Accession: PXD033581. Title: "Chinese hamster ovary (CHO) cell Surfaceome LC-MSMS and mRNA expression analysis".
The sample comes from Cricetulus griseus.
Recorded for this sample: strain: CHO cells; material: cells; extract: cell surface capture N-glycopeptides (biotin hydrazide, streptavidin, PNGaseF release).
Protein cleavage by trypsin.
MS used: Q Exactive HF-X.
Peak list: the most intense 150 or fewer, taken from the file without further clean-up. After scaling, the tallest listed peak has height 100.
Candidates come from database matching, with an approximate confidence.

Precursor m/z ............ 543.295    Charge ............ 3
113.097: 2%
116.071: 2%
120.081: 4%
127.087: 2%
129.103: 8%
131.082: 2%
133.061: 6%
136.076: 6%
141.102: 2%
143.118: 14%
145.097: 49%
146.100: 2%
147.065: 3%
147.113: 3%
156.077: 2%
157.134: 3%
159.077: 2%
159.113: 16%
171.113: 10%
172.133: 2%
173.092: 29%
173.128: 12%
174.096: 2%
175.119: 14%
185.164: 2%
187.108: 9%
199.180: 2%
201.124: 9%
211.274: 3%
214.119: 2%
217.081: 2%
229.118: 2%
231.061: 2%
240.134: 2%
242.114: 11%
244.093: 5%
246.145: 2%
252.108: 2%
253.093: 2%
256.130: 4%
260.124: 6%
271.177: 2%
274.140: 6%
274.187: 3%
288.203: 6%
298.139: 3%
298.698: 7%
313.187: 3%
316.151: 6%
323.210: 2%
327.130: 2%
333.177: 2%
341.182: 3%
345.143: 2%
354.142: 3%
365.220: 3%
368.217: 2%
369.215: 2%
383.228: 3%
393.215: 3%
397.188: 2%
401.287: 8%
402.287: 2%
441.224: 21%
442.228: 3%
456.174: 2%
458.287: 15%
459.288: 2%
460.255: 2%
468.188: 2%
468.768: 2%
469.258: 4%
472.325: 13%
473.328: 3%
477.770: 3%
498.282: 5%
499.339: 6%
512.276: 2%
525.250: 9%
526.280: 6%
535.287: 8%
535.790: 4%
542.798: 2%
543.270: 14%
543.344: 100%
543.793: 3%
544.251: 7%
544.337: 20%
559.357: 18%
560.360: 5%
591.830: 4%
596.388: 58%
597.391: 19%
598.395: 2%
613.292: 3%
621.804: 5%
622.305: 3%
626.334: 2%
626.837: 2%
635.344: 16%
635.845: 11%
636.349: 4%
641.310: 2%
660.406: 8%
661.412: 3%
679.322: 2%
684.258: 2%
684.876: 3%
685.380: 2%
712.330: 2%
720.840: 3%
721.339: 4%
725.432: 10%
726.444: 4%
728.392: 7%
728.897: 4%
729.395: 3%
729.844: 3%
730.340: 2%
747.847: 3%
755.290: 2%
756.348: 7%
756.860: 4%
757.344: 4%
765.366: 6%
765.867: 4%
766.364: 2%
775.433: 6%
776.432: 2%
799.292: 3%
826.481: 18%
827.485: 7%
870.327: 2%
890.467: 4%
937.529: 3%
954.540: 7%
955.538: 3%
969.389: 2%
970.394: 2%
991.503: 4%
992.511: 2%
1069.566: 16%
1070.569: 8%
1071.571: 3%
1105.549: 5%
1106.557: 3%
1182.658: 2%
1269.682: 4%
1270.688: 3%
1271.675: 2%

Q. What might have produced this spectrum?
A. TASVSIN(deam)QTEPPKVR (almost certain)

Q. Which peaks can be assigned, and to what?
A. int. AS-CO = 131.082, a2 = 145.097, a2 isotope = 146.100, int. AS = 159.077, int. SV-CO = 159.113, b2 = 173.092, int. SI-CO = 173.128, b2 isotope = 174.096, y1 = 175.119, int. SV = 187.108, int. SI = 201.124, int. IN(deam) = 229.118, b3-H2O = 242.114, int. N(deam)Q = 244.093, int. SVS-H2O = 256.130, b3 = 260.124, int. SVS = 274.140, y2 = 274.187, int. SIN(deam)-H2O = 298.139, y5^2+ = 298.698, int. SIN(deam) = 316.151, int. PPK = 323.210, int. N(deam)QT-H2O = 327.130, b4-H2O = 341.182, int. N(deam)QT = 345.143, y8-H2O^2+ = 468.768, y8-NH3^2+ = 469.258, y8^2+ = 477.770, y4 = 499.339, y9-H2O^2+ = 526.280, y9^2+ = 535.287, y9^2+ isotope = 535.790, y10^2+ = 591.830, y5 = 596.388, y5 isotope = 597.391, y5 2nd isotope = 598.395, y11-H2O^2+ = 626.334, y11-H2O^2+ isotope = 626.837, y11^2+ = 635.344, y11^2+ isotope = 635.845, y11^2+ 2nd isotope = 636.349, y12^2+ = 684.876, y12^2+ isotope = 685.380, y6 = 725.432, y13^2+ = 728.392, y13^2+ isotope = 728.897, y13^2+ 2nd isotope = 729.395, y7 = 826.481, y7 isotope = 827.485, y8 = 954.540, y8 isotope = 955.538, y9 = 1069.566, y9 isotope = 1070.569, y9 2nd isotope = 1071.571, y10 = 1182.658, y11 = 1269.682, y11 isotope = 1270.688

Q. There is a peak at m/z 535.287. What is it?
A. m/z 535.287 corresponds to y9^2+, i.e. the last 9 residues (NQTEPPKVR), charge 2+.